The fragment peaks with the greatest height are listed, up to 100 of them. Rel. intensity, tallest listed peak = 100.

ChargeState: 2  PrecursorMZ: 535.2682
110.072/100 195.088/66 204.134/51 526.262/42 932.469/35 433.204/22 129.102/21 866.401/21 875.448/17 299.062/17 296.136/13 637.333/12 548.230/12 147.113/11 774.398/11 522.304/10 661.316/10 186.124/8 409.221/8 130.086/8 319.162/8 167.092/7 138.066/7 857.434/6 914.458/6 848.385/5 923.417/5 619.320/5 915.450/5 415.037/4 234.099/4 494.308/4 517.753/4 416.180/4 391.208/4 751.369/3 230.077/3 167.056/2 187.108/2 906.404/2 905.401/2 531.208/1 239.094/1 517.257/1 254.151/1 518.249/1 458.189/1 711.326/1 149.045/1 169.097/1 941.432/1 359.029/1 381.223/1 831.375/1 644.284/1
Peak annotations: 110.072 (imm. H) | 195.088 (b_2) | 204.134 (y_2) | 526.262 (precursor-H2O^2+) | 932.469 (y_9) | 433.204 (y_4) | 129.102 (y_1-H2O) | 866.401 (b_8) | 875.448 (y_8) | 296.136 (b_3) | 637.333 (b_6) | 548.230 (y_5) | 147.113 (y_1) | 774.398 (y_7) | 522.304 (b_5) | 661.316 (y_6) | 186.124 (y_2-H2O) | 409.221 (b_4) | 130.086 (y_1-NH3) | 319.162 (y_3) | 167.092 (a_2) | 857.434 (y_8-H2O) | 914.458 (y_9-H2O) | 848.385 (b_8-H2O) | 923.417 (b_9) | 619.320 (b_6-H2O) | 915.450 (y_9-NH3) | 494.308 (a_5) | 416.180 (y_4-NH3) | 391.208 (b_4-H2O) | 751.369 (b_7) | 230.077 (internal DN) | 187.108 (y_2-NH3) | 906.404 (b_9-NH3) | 531.208 (y_5-NH3) | 458.189 (internal LDND) | 381.223 (a_4) | 644.284 (y_6-NH3)
Top candidate: HGTLLDNDGK
Conf.: high, 99%
Mods: none
Chemical formula: C44H72N14O17
Precursor mass error: +1.7 ppm
Explained intensity: 92%
Cleavages seen: 9 of 9
Species: Homo sapiens
Precursor neutral mass: 1068.522 Da

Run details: Sample source (organism): Homo sapiens. Recorded for this sample: extract: multidrug inhibitor bead kinase enrichment; method: 2 m monolithic silica-C18 column, Q Exactive. Precursors were fragmented using HCD.